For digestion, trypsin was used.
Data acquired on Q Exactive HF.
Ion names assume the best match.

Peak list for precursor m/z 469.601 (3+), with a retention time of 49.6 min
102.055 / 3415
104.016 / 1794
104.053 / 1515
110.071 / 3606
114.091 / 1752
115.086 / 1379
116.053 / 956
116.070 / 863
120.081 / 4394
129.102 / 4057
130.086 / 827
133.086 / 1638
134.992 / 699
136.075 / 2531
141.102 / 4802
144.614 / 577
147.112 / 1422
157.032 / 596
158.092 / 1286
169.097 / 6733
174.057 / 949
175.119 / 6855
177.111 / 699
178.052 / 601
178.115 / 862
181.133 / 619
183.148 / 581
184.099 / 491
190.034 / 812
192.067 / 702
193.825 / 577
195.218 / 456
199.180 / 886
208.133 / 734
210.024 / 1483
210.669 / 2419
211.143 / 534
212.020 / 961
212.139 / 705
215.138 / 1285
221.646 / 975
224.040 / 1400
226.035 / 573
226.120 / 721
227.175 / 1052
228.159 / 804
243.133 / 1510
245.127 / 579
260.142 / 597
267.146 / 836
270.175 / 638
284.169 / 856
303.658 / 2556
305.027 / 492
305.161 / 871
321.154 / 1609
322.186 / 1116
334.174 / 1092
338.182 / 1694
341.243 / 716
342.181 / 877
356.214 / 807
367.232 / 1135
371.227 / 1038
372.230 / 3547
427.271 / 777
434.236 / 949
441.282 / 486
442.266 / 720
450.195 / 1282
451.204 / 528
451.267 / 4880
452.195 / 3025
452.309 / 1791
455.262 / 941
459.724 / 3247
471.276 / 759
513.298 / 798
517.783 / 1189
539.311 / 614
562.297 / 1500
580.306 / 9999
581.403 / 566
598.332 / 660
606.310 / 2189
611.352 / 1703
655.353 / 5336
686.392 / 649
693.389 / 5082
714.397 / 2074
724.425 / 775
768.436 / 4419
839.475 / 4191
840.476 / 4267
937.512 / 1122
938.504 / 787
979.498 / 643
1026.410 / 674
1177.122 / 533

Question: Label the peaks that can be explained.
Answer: y(1) +R at 175.119, y(2) +Y at 338.182, y(3) +L at 451.267, y(4) +E at 580.306, y(5) +I at 693.389, y(7) +PF at 937.512, y(8)^2 +P at 517.783, b(2) +MK at 260.142, b(5)^2 +LPP at 284.169, b(6) +F at 714.397, y(1)-17 at 158.092, y(2)-17 at 321.154, y(3)-17 at 434.236, y(4)-18 at 562.297, b(3)-18^2 at 178.115, b(8)-18 at 938.504, PPF internal at 342.181, IEL internal at 356.214, LPPF internal at 455.262, E immonium at 102.055, M immonium at 104.053, F immonium at 120.081, Y immonium at 136.075

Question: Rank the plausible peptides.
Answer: {"MKLPPFIELYR": 0.99}

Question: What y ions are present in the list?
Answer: y1, y2, y3, y4, y5, y7 and y8.

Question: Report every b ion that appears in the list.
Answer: b2, b5 and b6.

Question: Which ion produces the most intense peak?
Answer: The signal at m/z 580.306 corresponds to y(4), namely the last 4 residues (ELYR), charge 1+.

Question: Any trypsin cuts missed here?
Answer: 1 altogether: after K2.